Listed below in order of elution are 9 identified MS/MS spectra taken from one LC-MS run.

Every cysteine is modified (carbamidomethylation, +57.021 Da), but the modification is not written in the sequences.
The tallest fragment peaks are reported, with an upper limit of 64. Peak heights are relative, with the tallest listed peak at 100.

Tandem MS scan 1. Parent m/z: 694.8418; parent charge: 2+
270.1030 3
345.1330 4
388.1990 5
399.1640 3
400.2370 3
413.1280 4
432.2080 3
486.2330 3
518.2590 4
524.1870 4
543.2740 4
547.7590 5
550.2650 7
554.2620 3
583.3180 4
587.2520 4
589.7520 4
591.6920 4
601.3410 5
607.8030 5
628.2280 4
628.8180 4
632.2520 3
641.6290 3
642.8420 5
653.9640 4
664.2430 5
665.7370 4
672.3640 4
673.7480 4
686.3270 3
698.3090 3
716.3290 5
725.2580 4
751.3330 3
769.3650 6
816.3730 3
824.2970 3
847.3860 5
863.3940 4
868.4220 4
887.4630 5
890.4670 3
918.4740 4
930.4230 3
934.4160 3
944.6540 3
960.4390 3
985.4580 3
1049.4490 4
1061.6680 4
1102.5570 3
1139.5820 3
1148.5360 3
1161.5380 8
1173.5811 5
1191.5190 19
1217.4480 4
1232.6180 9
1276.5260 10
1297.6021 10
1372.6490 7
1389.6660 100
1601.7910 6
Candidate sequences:
* NTAQSSQAAAAAAAR (fairly high)
Interpreted peaks: 601.34 is y7+ | 887.46 is y10+ | 1102.56 is y12+ | 1173.58 is y13+ | 930.42 is b10+ | 543.27 is y12-NH3++ | 628.82 is y14-H2O++ | 686.33 is precursor-NH3++

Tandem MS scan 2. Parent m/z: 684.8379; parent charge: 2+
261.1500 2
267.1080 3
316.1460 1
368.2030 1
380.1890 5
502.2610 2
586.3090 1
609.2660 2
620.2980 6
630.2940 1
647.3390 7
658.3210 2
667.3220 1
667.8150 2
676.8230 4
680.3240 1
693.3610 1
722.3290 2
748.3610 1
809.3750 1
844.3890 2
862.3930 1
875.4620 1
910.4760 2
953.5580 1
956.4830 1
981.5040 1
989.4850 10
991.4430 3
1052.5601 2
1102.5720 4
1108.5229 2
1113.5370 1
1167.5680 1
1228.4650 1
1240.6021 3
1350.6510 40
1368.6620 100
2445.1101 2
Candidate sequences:
* EHIDNLSAEVNK (high)
Interpreted peaks: 647.34 is y6+ | 989.49 is y9+ | 1102.57 is y10+ | 267.11 is b2+ | 380.19 is b3+ | 609.27 is b5+ | 809.38 is b7+ | 1108.52 is b10+ | 862.39 is b8-H2O+ | 991.44 is b9-H2O+ | 1368.66 is precursor+

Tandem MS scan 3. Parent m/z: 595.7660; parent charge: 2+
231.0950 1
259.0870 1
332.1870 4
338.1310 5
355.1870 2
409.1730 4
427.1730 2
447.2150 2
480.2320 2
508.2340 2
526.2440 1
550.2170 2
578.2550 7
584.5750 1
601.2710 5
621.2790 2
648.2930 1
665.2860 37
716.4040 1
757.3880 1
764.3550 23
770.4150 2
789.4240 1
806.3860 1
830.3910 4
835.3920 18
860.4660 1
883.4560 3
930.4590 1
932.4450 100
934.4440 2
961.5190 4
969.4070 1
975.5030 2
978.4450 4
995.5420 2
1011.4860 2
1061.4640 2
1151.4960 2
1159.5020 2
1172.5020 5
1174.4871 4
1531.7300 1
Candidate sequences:
* EEPAVSMDAGGK (high)
Interpreted peaks: 332.19 is y4+ | 447.22 is y5+ | 578.26 is y6+ | 665.29 is y7+ | 764.36 is y8+ | 835.39 is y9+ | 932.45 is y10+ | 259.09 is b2+ | 427.17 is b4+ | 526.24 is b5+ | 338.13 is b3-H2O+ | 409.17 is b4-H2O+ | 508.23 is b5-H2O+ | 231.10 is a2+

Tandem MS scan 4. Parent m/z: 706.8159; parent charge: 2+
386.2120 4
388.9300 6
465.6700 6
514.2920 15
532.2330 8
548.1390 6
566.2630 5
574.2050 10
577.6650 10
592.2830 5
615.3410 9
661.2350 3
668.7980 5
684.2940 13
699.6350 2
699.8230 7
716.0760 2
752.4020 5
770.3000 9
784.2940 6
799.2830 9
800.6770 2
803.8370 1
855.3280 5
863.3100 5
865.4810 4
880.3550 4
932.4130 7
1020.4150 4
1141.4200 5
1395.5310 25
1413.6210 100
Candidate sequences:
* SDDDDLHTPLER (fairly high)
Interpreted peaks: 514.29 is y4+ | 615.34 is y5+ | 752.40 is y6+ | 865.48 is y7+ | 548.14 is b5+ | 661.24 is b6+

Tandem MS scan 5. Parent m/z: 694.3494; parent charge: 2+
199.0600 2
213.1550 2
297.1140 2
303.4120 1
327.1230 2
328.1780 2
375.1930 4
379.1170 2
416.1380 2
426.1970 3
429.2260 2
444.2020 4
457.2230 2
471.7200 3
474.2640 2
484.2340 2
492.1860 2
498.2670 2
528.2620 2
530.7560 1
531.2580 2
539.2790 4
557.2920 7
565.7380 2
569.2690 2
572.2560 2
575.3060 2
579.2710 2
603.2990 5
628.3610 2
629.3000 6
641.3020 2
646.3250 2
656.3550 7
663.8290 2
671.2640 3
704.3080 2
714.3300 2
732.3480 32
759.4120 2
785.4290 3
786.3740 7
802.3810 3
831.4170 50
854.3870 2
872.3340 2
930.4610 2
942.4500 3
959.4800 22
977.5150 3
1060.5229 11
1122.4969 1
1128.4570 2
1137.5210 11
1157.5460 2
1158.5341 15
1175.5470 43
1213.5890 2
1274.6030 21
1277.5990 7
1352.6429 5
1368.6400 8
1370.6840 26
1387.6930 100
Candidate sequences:
* IVDTQVEEVEAR (high)
Interpreted peaks: 375.19 is y3+ | 474.26 is y4+ | 603.30 is y5+ | 732.35 is y6+ | 831.42 is y7+ | 959.48 is y8+ | 1060.52 is y9+ | 530.76 is y9++ | 1175.55 is y10+ | 1274.60 is y11+ | 213.16 is b2+ | 429.23 is b4+ | 557.29 is b5+ | 656.36 is b6+ | 1213.59 is b11+ | 714.33 is y6-H2O+ | 942.45 is y8-NH3+ | 471.72 is y8-NH3++ | 1157.55 is y10-H2O+ | 1158.53 is y10-NH3+ | 579.27 is y10-H2O++ | 629.30 is y11-NH3++ | 539.28 is b5-H2O+ | 628.36 is a6+ | 1387.69 is precursor+ | 457.22 is internal VEEV

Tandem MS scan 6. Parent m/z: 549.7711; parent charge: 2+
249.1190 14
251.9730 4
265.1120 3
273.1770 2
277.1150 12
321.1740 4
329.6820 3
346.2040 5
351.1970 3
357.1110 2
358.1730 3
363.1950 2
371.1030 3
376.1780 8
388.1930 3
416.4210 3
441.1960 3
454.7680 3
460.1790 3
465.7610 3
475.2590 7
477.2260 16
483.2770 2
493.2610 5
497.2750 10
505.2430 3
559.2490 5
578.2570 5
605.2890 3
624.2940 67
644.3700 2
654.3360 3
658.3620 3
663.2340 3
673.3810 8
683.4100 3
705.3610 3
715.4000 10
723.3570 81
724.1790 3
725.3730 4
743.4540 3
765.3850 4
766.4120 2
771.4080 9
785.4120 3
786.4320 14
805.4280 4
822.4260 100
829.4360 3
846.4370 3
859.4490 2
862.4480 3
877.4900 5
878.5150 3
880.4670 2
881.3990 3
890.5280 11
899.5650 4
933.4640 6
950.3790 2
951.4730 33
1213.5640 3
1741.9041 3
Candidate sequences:
* FEVVFSGDAK (high)
Interpreted peaks: 477.23 is y5+ | 624.29 is y6+ | 723.36 is y7+ | 822.43 is y8+ | 951.47 is y9+ | 277.12 is b2+ | 376.18 is b3+ | 475.26 is b4+ | 881.40 is b8+ | 705.36 is y7-H2O+ | 933.46 is y9-H2O+ | 358.17 is b3-H2O+ | 249.12 is a2+

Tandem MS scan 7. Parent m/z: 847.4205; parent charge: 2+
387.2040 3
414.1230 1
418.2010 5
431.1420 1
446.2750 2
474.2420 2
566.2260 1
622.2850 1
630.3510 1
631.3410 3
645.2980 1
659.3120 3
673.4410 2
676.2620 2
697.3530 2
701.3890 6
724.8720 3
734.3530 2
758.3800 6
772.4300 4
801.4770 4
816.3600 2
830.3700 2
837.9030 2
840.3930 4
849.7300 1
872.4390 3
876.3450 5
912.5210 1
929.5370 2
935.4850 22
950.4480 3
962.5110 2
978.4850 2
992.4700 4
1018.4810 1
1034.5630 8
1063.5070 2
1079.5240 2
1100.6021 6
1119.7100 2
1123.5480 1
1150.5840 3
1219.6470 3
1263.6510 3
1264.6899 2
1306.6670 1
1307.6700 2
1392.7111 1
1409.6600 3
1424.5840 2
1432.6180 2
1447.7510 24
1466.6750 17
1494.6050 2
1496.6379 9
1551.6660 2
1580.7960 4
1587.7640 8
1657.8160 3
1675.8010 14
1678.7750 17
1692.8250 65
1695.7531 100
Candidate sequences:
* WDEYGNQELLTAVR (fairly high)
Interpreted peaks: 446.28 is y4+ | 801.48 is y7+ | 929.54 is y8+ | 1100.60 is y10+ | 1263.65 is y11+ | 1392.71 is y12+ | 912.52 is y8-NH3+

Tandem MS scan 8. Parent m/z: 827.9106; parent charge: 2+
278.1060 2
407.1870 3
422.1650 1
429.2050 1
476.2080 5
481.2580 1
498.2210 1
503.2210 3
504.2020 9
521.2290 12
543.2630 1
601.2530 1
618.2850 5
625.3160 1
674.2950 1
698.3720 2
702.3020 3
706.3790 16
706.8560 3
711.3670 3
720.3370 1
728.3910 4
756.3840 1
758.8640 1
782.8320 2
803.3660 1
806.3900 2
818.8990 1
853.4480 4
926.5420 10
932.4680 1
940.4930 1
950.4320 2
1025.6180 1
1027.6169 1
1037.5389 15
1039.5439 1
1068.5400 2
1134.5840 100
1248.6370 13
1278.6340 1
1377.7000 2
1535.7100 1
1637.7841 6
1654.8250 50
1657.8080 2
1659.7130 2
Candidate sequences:
* SGVYNPPSFPYTLGR (fairly high)
Interpreted peaks: 706.38 is y6+ | 853.45 is y7+ | 940.49 is y8+ | 1037.54 is y9+ | 1134.58 is y10+ | 1248.64 is y11+ | 407.19 is b4+ | 521.23 is b5+ | 618.29 is b6+ | 503.22 is b5-H2O+ | 504.20 is b5-NH3+ | 601.25 is b6-NH3+ | 818.90 is precursor-H2O++

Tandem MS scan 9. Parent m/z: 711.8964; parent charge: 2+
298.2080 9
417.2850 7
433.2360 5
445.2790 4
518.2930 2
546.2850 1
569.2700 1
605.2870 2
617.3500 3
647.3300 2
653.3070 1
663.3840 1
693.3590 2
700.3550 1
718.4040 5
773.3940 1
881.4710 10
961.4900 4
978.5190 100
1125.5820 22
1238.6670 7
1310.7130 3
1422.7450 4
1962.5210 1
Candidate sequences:
* IALFPYTAITANK (high)
Interpreted peaks: 433.24 is y4+ | 617.35 is y6+ | 718.40 is y7+ | 881.47 is y8+ | 978.52 is y9+ | 1125.58 is y10+ | 1238.67 is y11+ | 298.21 is b3+ | 445.28 is b4+ | 961.49 is y9-NH3+ | 417.29 is a4+ | 546.29 is internal PYTAI | 647.33 is internal PYTAIT

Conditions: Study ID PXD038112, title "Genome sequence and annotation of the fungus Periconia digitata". The sample comes from Periconia digitata. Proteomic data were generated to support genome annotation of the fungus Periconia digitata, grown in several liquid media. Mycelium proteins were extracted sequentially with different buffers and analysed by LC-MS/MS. Recorded for this sample: strain: Y3 (CNCM I-4278); material: mycelium. The peptides result from digestion with trypsin. The data come from timsTOF Pro.